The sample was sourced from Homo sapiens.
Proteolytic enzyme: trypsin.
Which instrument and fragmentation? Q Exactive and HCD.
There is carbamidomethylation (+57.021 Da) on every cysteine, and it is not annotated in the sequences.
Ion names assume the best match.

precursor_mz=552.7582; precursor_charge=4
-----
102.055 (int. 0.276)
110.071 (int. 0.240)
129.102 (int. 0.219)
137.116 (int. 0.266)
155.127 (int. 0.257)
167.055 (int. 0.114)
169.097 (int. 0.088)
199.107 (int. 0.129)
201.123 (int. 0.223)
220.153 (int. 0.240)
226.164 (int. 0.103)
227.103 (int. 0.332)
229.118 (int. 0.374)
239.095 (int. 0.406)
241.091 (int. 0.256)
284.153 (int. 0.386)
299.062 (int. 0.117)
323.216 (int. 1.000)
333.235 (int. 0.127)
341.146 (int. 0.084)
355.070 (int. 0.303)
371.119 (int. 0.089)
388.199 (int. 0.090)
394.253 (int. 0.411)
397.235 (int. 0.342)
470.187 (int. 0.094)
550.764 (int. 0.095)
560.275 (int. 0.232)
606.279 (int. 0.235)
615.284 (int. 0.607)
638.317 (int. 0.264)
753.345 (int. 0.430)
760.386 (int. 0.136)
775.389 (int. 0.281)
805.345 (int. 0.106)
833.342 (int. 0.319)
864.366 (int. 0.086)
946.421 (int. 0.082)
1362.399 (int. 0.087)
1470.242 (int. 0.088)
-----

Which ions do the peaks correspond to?
102.055  imm(E)
110.071  imm(H)
137.116  y1-H2O
155.127  y1
169.097  internal AP
199.107  internal PE-CO
220.153  b2-CH4SO
226.164  y2
227.103  internal PE
284.153  b2
323.216  y3
333.235  b3-CH4SO
341.146  internal PEGG
394.253  y4
397.235  b3
470.187  internal PEGGE
550.764  b10++
606.279  b11-H2O++
615.284  b11++
638.317  y6
753.345  y7
760.386  b6
864.366  y8-H2O

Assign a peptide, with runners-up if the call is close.
* M(+15.99)K(+8.01)LPEHPEGGEPEDDEAPAK(+8.01) [0.99]

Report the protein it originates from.
Cell growth-regulating nucleolar protein (LYAR, Q9NX58), residues 287 to 306.

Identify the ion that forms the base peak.
You are looking at y3 at m/z 323.216, which corresponds to the last 3 residues (PAK), charge 1+.

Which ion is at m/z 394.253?
Assignment for m/z 394.253: y4, i.e. the last 4 residues (APAK), charge 1+.

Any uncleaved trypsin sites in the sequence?
Count: 0.